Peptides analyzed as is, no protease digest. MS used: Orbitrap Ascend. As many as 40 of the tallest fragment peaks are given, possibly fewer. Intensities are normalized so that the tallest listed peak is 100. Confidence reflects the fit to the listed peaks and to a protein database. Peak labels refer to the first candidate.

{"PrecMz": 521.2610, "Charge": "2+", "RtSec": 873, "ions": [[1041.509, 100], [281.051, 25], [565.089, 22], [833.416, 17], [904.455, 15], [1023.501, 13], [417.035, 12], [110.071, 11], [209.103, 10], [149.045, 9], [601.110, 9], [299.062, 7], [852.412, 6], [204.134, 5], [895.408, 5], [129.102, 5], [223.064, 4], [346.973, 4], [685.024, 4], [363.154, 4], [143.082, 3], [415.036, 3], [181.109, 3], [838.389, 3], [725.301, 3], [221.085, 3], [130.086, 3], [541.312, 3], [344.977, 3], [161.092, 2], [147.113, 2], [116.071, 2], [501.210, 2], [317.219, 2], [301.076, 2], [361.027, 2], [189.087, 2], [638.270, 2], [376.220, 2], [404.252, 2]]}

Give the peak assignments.
110.071 = immonium H, 129.102 = y1-18, 130.086 = y1-17, 147.113 = y1, 181.109 = a2, 204.134 = y2, 209.103 = b2, 317.219 = y3, 363.154 = b6^2+, 404.252 = y4, 501.210 = b4, 541.312 = y5, 638.270 = b5, 725.301 = b6, 833.416 = y7, 838.389 = b7, 895.408 = b8, 904.455 = y8, 1041.509 = precursor

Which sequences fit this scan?
HAYEHSLGK (prob. 99%)

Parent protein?
Perilipin-3 (PLIN3, O60664), residues 249 to 257.

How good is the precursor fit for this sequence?
The expected m/z is 521.2592, making the error +3.4 ppm.

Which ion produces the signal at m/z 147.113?
The ion y1 accounts for m/z 147.113: the last residue (K), charge 1+.